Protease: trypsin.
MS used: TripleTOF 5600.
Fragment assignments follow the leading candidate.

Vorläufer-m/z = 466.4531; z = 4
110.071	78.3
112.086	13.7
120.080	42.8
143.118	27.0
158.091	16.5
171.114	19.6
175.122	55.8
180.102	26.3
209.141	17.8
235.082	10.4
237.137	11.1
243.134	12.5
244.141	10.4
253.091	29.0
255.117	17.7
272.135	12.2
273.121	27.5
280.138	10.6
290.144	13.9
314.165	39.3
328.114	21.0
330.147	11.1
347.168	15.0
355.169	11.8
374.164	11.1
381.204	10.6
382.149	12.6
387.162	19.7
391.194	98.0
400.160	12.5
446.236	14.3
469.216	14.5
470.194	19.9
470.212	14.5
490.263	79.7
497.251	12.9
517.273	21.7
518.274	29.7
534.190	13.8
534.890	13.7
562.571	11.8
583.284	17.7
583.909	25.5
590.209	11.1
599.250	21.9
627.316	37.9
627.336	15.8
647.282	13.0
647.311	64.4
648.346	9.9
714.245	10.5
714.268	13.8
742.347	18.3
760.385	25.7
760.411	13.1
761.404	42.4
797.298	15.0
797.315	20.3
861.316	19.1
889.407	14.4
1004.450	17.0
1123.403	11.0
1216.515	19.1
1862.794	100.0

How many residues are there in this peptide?
The peptide has 15 residues.

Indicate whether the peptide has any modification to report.
Yes, report oxidation on M2.

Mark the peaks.
175.122 [y1], 290.144 [y2], 391.194 [y3], 490.263 [y4], 627.316 [y5], 314.165 [y5 2+], 742.347 [y6], 889.407 [y7], 1004.450 [y8], 1216.515 [y10], 534.890 [y13 3+], 583.909 [y14 3+], 647.282 [b5], 158.091 [y1-NH3], 272.135 [y2-H2O], 273.121 [y2-NH3], 374.164 [y3-NH3], 583.284 [b5-CH4SO], 1862.794 [precursor], 209.141 [int(HV-CO)], 237.137 [int(HV)], 253.091 [int(DH)], 328.114 [int(DPD)], 387.162 [int(DRD)], 400.160 [int(FDH)], 534.190 [int(M(+15.99)DRD)], 590.209 [int(PDDFD)], 110.071 [imm H], 112.086 [imm R-NH3], 120.080 [imm F]

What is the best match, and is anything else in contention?
LM(+15.99)DRDPDDFDHVTDR, probability 99%

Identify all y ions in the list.
y1, y2, y3, y4, y5, y6, y7, y8, y10, y13 and y14.

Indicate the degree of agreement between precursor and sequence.
The expected m/z is 466.4548, making the error -3.6 ppm.

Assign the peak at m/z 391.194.
That peak, m/z 391.194, is y3: the last 3 residues (TDR), charge 1+.

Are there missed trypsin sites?
The peptide has 1, after R4.